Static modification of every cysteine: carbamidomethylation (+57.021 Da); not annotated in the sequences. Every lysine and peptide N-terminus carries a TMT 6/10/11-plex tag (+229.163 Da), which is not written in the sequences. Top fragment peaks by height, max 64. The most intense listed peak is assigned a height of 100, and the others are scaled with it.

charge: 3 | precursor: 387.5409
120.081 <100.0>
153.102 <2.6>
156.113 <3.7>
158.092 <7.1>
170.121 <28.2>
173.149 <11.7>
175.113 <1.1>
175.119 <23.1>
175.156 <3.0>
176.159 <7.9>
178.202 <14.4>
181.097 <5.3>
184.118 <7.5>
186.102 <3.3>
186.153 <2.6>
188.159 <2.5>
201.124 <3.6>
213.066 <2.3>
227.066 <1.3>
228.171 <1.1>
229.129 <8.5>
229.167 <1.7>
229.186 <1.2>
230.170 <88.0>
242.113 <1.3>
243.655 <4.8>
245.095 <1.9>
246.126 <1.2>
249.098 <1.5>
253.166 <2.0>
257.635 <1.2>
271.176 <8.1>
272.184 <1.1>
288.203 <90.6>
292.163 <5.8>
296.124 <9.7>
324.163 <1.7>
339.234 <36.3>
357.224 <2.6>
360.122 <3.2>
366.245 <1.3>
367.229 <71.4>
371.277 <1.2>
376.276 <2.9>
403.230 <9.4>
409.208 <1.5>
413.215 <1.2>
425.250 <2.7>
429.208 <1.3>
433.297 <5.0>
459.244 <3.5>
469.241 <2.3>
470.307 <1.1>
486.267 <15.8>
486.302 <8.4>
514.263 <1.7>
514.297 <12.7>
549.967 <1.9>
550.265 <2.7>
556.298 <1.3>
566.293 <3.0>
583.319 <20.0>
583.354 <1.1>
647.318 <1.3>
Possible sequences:
- HFPM(ox)DLR | confident, 99%
Modifications: oxidation on M4
Molecular formula: C49[13C]4H82N13[15N]O13S
Monoisotopic mass: 1159.6011 Da
Precursor mass error: -0.2 ppm
Explained intensity: 76%
Cleavages seen: 6 of 6
Organism: Mus musculus
Fragment annotation: y1 = 175.119; y2 = 288.203; y3 = 403.230; y4 = 550.265; y5 = 647.318; y5(2+) = 324.163; b1 = 367.229; b1(2+) = 184.118; b2 = 514.297; y1-NH3 = 158.092; y2-NH3 = 271.176; y4-CH4SO = 486.267; y5-CH4SO = 583.319; y5-CH4SO(2+) = 292.163; a1 = 339.234; a2 = 486.302; a3 = 583.354; PM(ox) internal = 245.095; PM(ox)D internal = 360.122; immonium F = 120.081; whole tag = 230.170

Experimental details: The material is from Mus musculus. Sample details: run type: fraction series; material: liver; genotype: Hlcs floxed; time: 24 h fasted; tmt mix: eGFP-injected control and iCre-injected Hlcs liver knockout; fraction: 14. Proteolysis was carried out with trypsin. MS instrument: Orbitrap Fusion Lumos | fragmentation: HCD.